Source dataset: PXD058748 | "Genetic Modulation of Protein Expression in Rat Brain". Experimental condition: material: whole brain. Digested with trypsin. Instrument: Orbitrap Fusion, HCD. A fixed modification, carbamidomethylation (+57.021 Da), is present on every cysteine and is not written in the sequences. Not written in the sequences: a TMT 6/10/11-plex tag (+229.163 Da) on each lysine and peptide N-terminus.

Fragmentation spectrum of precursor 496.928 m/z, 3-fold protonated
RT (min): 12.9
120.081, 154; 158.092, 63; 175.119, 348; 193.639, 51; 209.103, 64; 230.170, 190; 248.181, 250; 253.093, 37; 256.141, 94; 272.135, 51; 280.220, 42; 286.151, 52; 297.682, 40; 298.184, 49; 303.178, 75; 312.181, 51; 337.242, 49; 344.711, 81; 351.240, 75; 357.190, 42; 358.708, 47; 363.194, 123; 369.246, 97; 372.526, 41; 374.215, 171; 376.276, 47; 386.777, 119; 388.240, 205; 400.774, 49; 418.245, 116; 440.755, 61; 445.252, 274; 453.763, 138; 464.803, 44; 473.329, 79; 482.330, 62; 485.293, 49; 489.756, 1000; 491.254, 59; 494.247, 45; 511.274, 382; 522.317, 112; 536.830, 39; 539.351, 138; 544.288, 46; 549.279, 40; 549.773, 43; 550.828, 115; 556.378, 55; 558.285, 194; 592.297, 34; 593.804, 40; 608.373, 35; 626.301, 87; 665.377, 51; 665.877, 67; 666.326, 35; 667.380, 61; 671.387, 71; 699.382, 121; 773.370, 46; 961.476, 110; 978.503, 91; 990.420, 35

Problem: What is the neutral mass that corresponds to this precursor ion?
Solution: From (m/z − 1.00728) × 3 we get 1487.762 Da.

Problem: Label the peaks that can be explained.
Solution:
y1: 175.119
y2: 303.178
y3: 374.215
y4: 511.274
y4(2+): 256.141
y5: 626.301
y6: 773.370
y8: 990.420
b1(2+): 193.639
b3: 556.378
b4(2+): 358.708
b6: 978.503
b6(2+): 489.756
b7(2+): 558.285
b8(2+): 593.804
y1-17: 158.092
y2-17: 286.151
y3-17: 357.190
y4-17: 494.247
b2-17: 482.330
b3-17: 539.351
b4-17: 699.382
b6-17: 961.476
b7-18(2+): 549.279
b7-17(2+): 549.773
prec-17(3+): 491.254
internal-HA: 209.103
internal-DH: 253.093
Imm-F: 120.081
intact tag: 230.170

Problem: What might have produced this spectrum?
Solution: RLGCFDHAQR [0.99]

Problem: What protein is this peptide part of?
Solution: (E3-independent) E2 ubiquitin-conjugating enzyme (Ube2o, A0A8I6A0W6), residues 336 to 345.

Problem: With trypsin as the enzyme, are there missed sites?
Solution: Yes, 1; the enzyme did not cut after R1.

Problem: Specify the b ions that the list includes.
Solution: b1, b3, b4, b6, b7 and b8.

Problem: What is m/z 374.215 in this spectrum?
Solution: The peak at m/z 374.215 is the ion y3, which here means the last 3 residues (AQR), charge 1+.